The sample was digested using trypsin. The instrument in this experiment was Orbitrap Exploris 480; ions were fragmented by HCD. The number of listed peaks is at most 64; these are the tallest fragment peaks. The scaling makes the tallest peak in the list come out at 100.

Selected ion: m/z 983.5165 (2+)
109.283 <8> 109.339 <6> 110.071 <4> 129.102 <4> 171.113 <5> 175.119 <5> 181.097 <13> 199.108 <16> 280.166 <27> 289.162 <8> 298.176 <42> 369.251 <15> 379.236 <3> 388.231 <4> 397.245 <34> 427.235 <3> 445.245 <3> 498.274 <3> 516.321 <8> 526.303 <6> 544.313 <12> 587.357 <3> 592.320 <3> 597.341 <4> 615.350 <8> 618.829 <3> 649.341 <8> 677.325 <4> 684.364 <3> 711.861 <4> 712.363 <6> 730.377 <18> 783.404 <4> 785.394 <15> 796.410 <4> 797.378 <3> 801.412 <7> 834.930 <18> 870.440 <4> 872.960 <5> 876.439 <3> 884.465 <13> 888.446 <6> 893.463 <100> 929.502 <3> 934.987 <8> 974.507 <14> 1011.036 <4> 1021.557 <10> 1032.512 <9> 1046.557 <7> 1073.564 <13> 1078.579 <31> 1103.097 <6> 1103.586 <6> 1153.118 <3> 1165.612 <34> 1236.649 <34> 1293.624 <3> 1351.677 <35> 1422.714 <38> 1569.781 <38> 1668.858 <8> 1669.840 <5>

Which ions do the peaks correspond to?
175.119,y1 +R
289.162,y3 +GG
388.231,y4 +V
592.320,y6 +GF
649.341,y7 +G
796.410,y8 +F
893.463,y9 +P
1021.557,y10 +K
1078.579,y11 +G
1165.612,y12 +S
1236.649,y13 +A
618.829,y13^2+
1351.677,y14 +D
1422.714,y15 +A
711.861,y15^2+
1569.781,y16 +F
785.394,y16^2+
1668.858,y17 +V
834.930,y17^2+
884.465,y18^2+ +V
934.987,y19^2+ +T
199.108,b2 +PT
298.176,b3 +V
397.245,b4 +V
544.313,b5 +F
615.350,b6 +A
730.377,b7 +D
801.412,b8 +A
888.446,b9 +S
1073.564,b11 +GK
876.439,y9-NH3
181.097,b2-H2O
280.166,b3-H2O
379.236,b4-H2O
526.303,b5-H2O
597.341,b6-H2O
712.363,b7-H2O
783.404,b8-H2O
870.440,b9-H2O
171.113,a2
369.251,a4
516.321,a5
587.357,a6
974.507,prec-H2O^2+

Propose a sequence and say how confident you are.
PTVVFADASGKPFGGFVGGR
How sure: 99%

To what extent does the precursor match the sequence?
Calculated m/z: 983.5127; error: +3.9 ppm.

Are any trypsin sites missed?
No site was missed.